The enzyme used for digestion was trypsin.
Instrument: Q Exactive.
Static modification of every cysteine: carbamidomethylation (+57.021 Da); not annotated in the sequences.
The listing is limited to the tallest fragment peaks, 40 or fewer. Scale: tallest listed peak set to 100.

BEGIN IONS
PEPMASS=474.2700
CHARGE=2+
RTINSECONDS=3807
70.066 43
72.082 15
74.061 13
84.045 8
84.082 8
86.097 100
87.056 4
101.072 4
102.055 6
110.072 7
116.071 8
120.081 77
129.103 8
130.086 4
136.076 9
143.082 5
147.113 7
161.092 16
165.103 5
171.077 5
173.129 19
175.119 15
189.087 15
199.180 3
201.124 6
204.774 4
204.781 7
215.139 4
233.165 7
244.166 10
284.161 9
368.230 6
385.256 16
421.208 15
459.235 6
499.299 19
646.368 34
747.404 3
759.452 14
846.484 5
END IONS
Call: TSLFNPIR (very high)
Molecular formula: C43H70N12O12; Calculated mass: 946.5236 Da; Share of listed intensity explained: 73%; Cleavages seen: 6 of 7; Measured neutral mass: 946.525 Da; Residues the ladder does not order: P6-I7
Ion assignments:
86.097  immonium L/I
120.081  immonium F
70.066  immonium P
646.368  y5
173.129  internal SL-CO
499.299  y4
385.256  y3
161.092  a2
175.119  y1
189.087  b2
759.452  y6
74.061  a1
284.161  b3-H2O
201.124  internal SL
368.230  y3-NH3
171.077  b2-H2O
846.484  y7
87.056  immonium N